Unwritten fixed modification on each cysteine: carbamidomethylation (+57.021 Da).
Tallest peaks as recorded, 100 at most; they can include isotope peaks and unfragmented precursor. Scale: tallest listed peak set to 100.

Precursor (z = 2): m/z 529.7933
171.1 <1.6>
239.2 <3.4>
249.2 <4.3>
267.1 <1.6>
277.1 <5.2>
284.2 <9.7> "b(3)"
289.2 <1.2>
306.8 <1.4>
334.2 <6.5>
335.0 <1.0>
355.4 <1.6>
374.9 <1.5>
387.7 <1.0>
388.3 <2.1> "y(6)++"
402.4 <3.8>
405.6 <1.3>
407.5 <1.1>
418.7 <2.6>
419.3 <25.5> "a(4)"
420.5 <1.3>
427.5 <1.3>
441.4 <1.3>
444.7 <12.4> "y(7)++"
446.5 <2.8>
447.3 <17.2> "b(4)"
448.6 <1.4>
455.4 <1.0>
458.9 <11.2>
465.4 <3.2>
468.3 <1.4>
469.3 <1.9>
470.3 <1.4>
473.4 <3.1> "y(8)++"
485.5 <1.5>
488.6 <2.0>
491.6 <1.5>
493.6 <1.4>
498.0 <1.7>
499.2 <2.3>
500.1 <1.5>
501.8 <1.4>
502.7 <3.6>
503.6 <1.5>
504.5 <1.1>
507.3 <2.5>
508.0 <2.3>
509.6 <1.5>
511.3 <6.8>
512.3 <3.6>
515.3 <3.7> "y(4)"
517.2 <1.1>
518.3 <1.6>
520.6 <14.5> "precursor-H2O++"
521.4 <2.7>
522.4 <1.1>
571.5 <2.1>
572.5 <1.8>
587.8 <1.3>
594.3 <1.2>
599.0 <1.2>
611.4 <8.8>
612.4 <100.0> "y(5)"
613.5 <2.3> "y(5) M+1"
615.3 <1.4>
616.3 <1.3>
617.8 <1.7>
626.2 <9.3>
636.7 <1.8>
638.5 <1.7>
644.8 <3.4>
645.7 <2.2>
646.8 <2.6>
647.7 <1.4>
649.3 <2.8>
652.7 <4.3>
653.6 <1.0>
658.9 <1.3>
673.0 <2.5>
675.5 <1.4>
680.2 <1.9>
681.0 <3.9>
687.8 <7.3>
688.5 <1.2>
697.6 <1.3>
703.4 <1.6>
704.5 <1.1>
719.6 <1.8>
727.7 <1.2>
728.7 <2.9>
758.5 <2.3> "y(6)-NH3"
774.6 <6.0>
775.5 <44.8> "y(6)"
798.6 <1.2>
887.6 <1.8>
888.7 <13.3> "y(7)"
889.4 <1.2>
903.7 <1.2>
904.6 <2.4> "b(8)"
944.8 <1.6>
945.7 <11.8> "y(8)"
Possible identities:
1. LGLYPCSIK[+8.0142] - confident
Elemental formula: C42[13C]6H79N9[15N]2O13S; Backbone bonds with an ion: 6 of 8; Neutral mass: 1057.572 Da; Residues whose order the peaks leave open: C6-I8

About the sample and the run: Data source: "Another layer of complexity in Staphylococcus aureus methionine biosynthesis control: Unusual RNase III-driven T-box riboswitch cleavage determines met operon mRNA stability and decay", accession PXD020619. Biological source: Staphylococcus aureus subsp. aureus str. Newman. Digest: trypsin. Fragmentation mode: CID. Fragment tolerance: 0.5 m/z.